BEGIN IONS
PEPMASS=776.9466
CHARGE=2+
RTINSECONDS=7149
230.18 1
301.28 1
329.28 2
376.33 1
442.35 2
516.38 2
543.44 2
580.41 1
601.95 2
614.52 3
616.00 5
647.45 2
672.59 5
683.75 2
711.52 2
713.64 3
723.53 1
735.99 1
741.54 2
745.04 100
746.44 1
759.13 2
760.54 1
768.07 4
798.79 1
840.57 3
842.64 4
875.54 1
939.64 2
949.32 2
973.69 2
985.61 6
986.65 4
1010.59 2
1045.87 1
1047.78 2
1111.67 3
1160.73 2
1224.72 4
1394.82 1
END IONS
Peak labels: {"y3": 580.41, "y4": 711.52, "y5": 840.57, "y8": 1111.67, "y9": 1224.72, "b1": 329.28, "b2": 442.35, "b3": 543.44, "b4": 614.52, "b5": 713.64, "b6": 842.64, "b7": 973.69, "b9-NH3": 1160.73, "precursor-H2O(2+)": 768.07}
Best candidate: [TMT6plex]-VLTAVEMGM[Oxidation]K[TMT6plex]
Confidence: confident, 98%
Other possibilities: n/a
Formula: C62[13C]8H123N13[15N]2O19S2; Share of listed intensity explained: 20%; Bond coverage: 7 of 9; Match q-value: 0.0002; Protein's organism: Homo sapiens; Measured neutral mass: 1551.879 Da

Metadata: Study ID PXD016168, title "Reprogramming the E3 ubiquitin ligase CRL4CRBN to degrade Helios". The sample is from Homo sapiens. Sample conditions: run type: fraction series; strain: Jurkat; material: cells; health: T-cell acute lymphoblastic leukemia cell line; time: 4 hours; tmt channels: vehicle (DMSO) x3, ALV1 1 µM, ALV2 1 µM; fraction: 20. Proteolytic enzyme: trypsin. The mass spectrometer used was Orbitrap Fusion Lumos, with CID as the fragmentation method. Fragment masses are of low resolution, good to about 0.5 m/z.